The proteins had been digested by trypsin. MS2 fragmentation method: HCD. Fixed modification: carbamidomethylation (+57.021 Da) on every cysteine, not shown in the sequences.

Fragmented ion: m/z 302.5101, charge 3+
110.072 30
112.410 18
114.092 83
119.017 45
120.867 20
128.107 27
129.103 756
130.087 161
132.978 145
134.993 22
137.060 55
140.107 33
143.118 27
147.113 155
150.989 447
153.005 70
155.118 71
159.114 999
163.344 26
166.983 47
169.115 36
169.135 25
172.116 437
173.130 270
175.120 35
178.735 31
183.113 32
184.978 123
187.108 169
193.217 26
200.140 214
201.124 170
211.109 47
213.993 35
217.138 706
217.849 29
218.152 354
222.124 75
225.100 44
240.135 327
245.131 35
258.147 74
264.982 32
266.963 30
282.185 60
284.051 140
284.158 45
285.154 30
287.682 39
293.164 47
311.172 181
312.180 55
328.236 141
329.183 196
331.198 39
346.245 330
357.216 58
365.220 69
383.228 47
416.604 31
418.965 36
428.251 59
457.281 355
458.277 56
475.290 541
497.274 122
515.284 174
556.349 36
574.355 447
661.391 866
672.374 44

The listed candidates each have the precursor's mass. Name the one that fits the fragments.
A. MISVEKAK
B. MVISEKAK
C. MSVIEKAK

Selected: A, MISVEKAK. Matched b and y ions by option: 9 for A, 4 for B and 4 for C.

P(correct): 99%
Marked peaks: 147.113 y1, 218.152 y2, 346.245 y3, 475.290 y4, 574.355 y5, 287.682 y5++, 661.391 y6, 331.198 y6++, 245.131 b2, 129.103 y1-H2O, 130.087 y1-NH3, 200.140 y2-H2O, 201.124 y2-NH3, 328.236 y3-H2O, 457.281 y4-H2O, 556.349 y5-H2O, 217.138 a2, 311.172 internal EKA-H2O, 329.183 internal EKA, 357.216 internal VEK, 428.251 internal VEKA